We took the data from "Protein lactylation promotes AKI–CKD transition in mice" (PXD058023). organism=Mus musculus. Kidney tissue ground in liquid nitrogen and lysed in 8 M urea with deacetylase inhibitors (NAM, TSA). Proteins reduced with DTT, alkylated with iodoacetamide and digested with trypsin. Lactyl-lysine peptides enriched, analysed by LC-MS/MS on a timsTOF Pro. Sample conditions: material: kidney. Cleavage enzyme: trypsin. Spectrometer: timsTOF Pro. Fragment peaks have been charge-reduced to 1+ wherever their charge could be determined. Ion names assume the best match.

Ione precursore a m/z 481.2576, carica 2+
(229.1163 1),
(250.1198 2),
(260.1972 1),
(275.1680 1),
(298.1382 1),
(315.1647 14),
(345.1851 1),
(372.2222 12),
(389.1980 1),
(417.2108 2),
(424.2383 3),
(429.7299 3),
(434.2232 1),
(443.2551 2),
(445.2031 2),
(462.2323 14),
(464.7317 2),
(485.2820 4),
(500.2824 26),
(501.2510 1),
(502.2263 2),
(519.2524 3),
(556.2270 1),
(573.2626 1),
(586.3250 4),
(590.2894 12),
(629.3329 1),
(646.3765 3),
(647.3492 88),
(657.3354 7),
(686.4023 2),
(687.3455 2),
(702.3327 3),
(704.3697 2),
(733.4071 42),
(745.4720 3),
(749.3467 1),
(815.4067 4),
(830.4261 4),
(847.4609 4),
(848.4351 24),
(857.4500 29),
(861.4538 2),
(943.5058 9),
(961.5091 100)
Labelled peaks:
275.1680	y(2)
372.2222	y(3)
443.2551	y(4)
500.2824	y(5)
647.3492	y(6)
847.4609	y(7)
424.2383	y(7) 2+
315.1647	b(2)
462.2323	b(3)
519.2524	b(4)
590.2894	b(5)
687.3455	b(6)
815.4067	b(7)
830.4261	y(7)-NH3
298.1382	b(2)-NH3
445.2031	b(3)-NH3
501.2510	b(4)-H2O
502.2263	b(4)-NH3
573.2626	b(5)-NH3
961.5091	precursor
Match: NK[Lactyl]FGAPQK
Estimated confidence: medium
Neutral mass: 960.501 Da